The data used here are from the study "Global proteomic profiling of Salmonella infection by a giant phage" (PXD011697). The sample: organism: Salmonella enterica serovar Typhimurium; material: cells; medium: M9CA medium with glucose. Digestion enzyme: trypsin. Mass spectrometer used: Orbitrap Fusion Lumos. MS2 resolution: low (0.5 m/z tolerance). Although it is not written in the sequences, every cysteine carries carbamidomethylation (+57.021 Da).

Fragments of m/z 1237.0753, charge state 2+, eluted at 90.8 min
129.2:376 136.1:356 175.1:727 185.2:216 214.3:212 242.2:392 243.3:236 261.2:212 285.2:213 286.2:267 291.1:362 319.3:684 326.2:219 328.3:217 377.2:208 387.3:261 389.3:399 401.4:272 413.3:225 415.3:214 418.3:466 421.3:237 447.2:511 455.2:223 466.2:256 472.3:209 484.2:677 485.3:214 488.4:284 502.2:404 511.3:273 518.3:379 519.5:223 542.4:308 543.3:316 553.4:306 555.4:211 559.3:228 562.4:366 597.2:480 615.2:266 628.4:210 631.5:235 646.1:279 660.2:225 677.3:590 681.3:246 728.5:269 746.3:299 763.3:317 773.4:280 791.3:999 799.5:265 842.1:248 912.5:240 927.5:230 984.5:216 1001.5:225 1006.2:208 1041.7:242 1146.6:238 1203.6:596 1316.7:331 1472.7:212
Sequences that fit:
- (+26)-YEQDDNPLGVIGSFTYTEKDR, 90%
Mods: an acetaldehyde adduct on the N-terminus
Precursor error: -3.4 ppm
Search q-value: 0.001
Measured neutral mass: 2472.136 Da
Residues the ladder does not order: Y1-E2, P7-L8, G9-V10, S13-F14, T15-E18, K19-D20
Fragment annotation: {"Imm-Y": 136.1, "y1": 175.1, "a2": 291.1, "b2": 319.3, "y3": 418.3, "b3": 447.2, "b4": 562.4, "b5-17": 660.2, "b5": 677.3, "a6": 763.3, "b6-18": 773.4, "b6": 791.3, "y15^2": 842.1, "y7": 912.5, "b8-17": 984.5, "b8": 1001.5, "y9": 1146.6, "y10": 1203.6, "y11": 1316.7, "y13": 1472.7}